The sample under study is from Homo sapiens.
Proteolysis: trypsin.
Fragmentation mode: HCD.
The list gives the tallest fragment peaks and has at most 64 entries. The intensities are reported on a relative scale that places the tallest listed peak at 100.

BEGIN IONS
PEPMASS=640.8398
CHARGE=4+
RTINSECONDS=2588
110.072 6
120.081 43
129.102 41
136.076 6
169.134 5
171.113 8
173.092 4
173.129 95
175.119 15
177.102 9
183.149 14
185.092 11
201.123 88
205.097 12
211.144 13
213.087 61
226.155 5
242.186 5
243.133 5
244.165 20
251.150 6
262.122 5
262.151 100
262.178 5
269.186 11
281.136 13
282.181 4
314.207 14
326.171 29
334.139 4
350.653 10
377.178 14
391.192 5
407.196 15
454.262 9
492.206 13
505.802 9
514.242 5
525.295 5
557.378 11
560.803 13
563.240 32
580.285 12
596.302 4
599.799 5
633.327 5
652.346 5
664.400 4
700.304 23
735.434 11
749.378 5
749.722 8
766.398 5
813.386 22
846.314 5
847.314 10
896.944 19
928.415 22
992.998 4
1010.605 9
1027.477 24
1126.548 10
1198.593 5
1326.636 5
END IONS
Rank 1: SLIPDIKPLAGQEAVVDLHADDSR via the M+1 peak (0.90)
Modifications: none; Calculated monoisotopic mass: 2558.3340 Da; Explained intensity: 70%; Bonds covered: 14 of 23; Observed mass: 2559.330 Da (M+1 peak)
Ions assigned: 110.072 -> H immonium, 171.113 -> int. AV, 173.129 -> a2, 175.119 -> y1, 183.149 -> int. IP-CO, 185.092 -> int. PD-CO, 201.123 -> b2, 211.144 -> int. IP, 213.087 -> int. PD, 226.155 -> int. KP, 242.186 -> int. IK, 251.150 -> int. LH, 262.151 -> y2, 282.181 -> int. PLA, 314.207 -> b3, 326.171 -> int. IPD, 350.653 -> y6^2+, 377.178 -> y3, 407.196 -> y7^2+, 454.262 -> int. PDIK, 492.206 -> y4, 514.242 -> y9^2+, 563.240 -> y5, 596.302 -> int. PLAGQE, 664.400 -> int. PDIKPL, 700.304 -> y6, 749.378 -> y21^3+, 813.386 -> y7, 896.944 -> y17^2+, 928.415 -> y8, 1027.477 -> y9, 1126.548 -> y10, 1326.636 -> y12